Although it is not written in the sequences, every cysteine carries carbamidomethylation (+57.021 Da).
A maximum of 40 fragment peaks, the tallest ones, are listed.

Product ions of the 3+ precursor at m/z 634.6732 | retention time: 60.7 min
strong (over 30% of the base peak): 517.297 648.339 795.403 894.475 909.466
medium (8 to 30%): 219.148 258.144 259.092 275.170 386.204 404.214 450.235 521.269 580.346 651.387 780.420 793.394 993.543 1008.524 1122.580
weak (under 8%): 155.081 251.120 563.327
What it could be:
#1 LQGPLAAEEVVFMLEQK	0.99
Elemental formula: C86H140N20O26S
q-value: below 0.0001
Protein: Glycerol-3-phosphate dehydrogenase [NAD(+)] (NEZAVI_LOCUS13055, A0A9P0HMN7)
Residues: 300-316
Protein's organism: Nezara viridula
Order taken from the database: L1-A6, Q16-K17
Marked peaks:
* 275.170 = y2
* 404.214 = y3
* 517.297 = y4
* 648.339 = y5
* 795.403 = y6
* 894.475 = y7
* 993.543 = y8
* 1122.580 = y9
* 580.346 = b6
* 651.387 = b7
* 780.420 = b8
* 909.466 = b9
* 1008.524 = b10
* 258.144 = y2-NH3
* 386.204 = y3-H2O
* 563.327 = b6-NH3
* 155.081 = internal-GP
* 259.092 = internal-EE

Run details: The material is from Nezara viridula. Sample conditions: material: salivary glands; sex and stage: mature female; extract: soluble protein extract, trypsin digest. Digestion: trypsin. Tandem mass spectra were obtained on Q Exactive Plus.